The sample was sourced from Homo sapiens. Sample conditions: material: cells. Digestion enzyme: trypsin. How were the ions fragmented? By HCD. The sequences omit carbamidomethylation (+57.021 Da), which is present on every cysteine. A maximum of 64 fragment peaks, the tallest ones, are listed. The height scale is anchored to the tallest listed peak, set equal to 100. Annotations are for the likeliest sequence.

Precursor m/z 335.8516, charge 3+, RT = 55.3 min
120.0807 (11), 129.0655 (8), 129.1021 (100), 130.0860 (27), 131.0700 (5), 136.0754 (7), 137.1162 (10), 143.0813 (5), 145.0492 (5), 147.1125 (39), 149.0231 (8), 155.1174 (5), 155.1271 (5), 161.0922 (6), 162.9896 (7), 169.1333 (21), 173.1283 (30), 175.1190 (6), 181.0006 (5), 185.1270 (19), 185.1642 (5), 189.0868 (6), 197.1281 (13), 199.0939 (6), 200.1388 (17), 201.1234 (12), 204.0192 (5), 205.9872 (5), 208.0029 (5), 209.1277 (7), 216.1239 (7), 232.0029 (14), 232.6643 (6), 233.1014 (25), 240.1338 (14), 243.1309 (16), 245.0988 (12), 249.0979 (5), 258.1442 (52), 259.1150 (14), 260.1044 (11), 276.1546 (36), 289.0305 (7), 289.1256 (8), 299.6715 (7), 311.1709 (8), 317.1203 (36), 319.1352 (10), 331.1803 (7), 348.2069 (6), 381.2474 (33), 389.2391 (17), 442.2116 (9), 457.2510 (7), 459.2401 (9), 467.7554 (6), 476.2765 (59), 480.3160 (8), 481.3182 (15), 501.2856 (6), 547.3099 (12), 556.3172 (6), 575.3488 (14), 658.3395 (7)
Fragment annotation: y1 +K (147.1125), y2 +E (276.1546), y3 +I (389.2391), y4 +S (476.2765), y5 +A (547.3099), y8^2 +KMQ (467.7554), b2 +AK (200.1388), b3 +M (331.1803), b4 +Q (459.2401), y1-H2O (129.1021), y1-NH3 (130.0860), y2-H2O (258.1442), y6-NH3 (658.3395), b4-NH3 (442.2116)
Putative peptide: AKMQASIEK, probability 99%
Modifications: none
Elemental formula: C42H76N12O14S
Taxon: Homo sapiens
Precursor neutral mass: 1004.533 Da